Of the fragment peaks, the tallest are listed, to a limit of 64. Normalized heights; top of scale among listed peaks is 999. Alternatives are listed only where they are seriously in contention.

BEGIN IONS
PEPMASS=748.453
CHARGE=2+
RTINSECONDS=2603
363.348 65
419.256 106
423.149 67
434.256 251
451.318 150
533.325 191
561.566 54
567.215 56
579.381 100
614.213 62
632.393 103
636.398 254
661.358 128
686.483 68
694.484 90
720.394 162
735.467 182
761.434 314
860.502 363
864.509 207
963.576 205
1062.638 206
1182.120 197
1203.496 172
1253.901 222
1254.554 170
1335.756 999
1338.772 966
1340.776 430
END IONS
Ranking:
* (+304.21)-EVVEVGQK(+304.21) (99%)
Calculated monoisotopic mass: 1494.8903 Da | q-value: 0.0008 | Source protein: STE20-like serine/threonine-protein kinase (SLK, Q9H2G2) | Position in protein: 576-583 | Residues whose order the peaks leave open: none
Assigned peaks: 451.318 [y1]; 579.381 [y2]; 636.398 [y3]; 735.467 [y4]; 864.509 [y5]; 963.576 [y6]; 1062.638 [y7]; 434.256 [b1]; 533.325 [b2]; 632.393 [b3]; 761.434 [b4]; 860.502 [b5]

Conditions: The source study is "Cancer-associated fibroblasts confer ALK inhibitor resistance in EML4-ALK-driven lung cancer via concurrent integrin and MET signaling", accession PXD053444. The sample originates from Homo sapiens. Recorded for this sample: run type: fraction series; extract: whole proteome (no phospho-enrichment); tmt channels: vehicle (DMSO) or ALK inhibitor (AL1), monoculture or coculture with fibroblasts, 4 replicates each; fraction: 11. The digesting enzyme was trypsin. Spectrometer: Q Exactive.